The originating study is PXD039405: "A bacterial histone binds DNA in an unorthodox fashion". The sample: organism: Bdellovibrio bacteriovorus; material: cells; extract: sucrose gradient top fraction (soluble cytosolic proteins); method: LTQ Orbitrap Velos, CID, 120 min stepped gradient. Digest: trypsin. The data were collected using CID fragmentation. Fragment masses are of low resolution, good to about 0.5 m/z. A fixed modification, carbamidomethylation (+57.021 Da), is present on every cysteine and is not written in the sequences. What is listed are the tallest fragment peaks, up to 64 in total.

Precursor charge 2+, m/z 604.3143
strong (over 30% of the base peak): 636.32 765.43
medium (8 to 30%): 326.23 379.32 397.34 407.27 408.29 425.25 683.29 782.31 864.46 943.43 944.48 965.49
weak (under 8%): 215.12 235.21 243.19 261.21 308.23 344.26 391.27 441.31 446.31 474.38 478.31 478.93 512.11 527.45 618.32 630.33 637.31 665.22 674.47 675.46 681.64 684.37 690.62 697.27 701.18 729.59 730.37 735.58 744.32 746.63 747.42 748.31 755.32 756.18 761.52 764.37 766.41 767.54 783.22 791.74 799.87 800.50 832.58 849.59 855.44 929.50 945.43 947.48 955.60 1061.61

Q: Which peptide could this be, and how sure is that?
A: {"ELTVEEVFNK": 0.99}

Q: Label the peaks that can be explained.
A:
a2: 215.12
y2: 261.21
b3-H2O: 326.23
b3: 344.26
y3-NH3: 391.27
y3: 408.29
b4-H2O: 425.25
y5-H2O: 618.32
y5: 636.32
y5 isotope: 637.31
b6-H2O: 683.29
b6-H2O isotope: 684.37
y6-H2O: 747.42
y6: 765.43
y6 isotope: 766.41
b7-H2O: 782.31
b7-H2O isotope: 783.22
b7: 800.50
y7: 864.46
b8-H2O: 929.50
y8: 965.49

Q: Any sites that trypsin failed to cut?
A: No missed sites.

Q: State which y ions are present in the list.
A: y2, y3, y5, y6, y7 and y8.

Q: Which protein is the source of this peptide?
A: Mg2+ and Co2+ transporter (corB, Q6MP82, Bdellovibrio bacteriovorus), residues 210 to 219.